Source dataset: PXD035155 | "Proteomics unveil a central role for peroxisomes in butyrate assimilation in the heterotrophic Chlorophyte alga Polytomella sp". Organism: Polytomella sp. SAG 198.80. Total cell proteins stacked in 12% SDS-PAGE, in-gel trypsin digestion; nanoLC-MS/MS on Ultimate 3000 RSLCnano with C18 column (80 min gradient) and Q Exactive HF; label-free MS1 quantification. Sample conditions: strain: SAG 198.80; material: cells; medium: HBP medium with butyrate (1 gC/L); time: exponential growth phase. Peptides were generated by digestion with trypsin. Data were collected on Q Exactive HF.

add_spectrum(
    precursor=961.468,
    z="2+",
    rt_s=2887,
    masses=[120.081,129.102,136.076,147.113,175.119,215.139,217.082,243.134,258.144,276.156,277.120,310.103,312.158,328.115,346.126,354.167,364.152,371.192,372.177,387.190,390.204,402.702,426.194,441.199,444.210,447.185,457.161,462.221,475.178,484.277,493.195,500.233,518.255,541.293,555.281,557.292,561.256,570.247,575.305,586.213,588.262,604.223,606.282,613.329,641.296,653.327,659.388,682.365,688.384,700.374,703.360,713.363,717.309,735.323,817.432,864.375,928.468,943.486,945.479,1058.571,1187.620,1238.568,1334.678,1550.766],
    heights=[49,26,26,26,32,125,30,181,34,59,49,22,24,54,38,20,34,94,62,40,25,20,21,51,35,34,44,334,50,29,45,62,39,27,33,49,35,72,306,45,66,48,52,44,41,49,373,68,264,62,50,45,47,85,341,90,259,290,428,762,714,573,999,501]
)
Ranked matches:
  LEESEFELQELLGEEK | very high, 99%
Backbone bonds with an ion: 12 of 15
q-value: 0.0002
Protein: ADP-ribosylation factor-like protein 3 (PPAR00522_LOCUS6771, A0A7S0YB38)
Residues: 99-114
Measured neutral mass: 1920.921 Da
Residues whose order the peaks leave open: L1-E2, S4-E5, G13-E14
Peak labels: F immonium (120.081) | y1-H2O (129.102) | y1 (147.113) | a2 (215.139) | int ES (217.082) | b2 (243.134) | y2-H2O (258.144) | y2 (276.156) | int EF (277.120) | int EES-H2O (328.115) | int EES (346.126) | b3-H2O (354.167) | int SEF (364.152) | int ELQ (371.192) | b3 (372.177) | y3-H2O (387.190) | int FEL (390.204) | b4-H2O (441.199) | y4-H2O (444.210) | y4 (462.221) | int LQEL (484.277) | int ESEF (493.195) | int ELQE (500.233) | y5-H2O (557.292) | b5-H2O (570.247) | y5 (575.305) | b5 (588.262) | y6 (688.384) | b6-H2O (717.309) | b6 (735.323) | y7 (817.432) | b7 (864.375) | y8-NH3 (928.468) | y8 (945.479) | y9 (1058.571) | y10 (1187.620) | y11 (1334.678) | y13 (1550.766)